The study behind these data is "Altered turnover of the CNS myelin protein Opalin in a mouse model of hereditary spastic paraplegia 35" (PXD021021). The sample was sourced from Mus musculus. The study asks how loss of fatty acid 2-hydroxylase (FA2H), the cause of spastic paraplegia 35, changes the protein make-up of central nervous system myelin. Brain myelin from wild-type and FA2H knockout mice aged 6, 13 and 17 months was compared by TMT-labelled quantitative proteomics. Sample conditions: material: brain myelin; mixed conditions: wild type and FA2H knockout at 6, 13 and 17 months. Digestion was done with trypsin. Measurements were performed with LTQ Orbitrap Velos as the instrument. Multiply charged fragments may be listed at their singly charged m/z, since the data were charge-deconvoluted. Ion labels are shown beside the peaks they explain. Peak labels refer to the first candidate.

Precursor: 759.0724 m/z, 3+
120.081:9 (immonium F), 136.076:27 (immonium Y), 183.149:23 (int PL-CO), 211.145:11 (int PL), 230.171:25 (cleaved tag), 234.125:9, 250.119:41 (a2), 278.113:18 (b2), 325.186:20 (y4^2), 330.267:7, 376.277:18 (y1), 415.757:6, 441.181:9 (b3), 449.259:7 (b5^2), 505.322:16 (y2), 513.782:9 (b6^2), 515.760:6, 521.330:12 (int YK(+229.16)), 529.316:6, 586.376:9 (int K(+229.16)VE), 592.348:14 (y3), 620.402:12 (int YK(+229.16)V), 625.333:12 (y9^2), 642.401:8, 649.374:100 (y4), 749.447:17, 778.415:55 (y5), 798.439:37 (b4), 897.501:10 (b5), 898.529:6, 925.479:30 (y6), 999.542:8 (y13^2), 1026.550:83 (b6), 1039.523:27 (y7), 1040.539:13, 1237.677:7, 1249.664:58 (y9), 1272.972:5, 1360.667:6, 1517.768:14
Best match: NYYK(+229.16)VEPLNFEGSEK(+229.16)
Probability correct: 99%
Modifications: a TMT 6/10/11-plex tag on K4 and a TMT 6/10/11-plex tag on K15
Share of listed intensity explained: 86%
Bonds covered: 12 of 14
Protein match: Beta-hexosaminidase subunit beta (Hexb, P20060)
Location: 441-455
Taxon: Mus musculus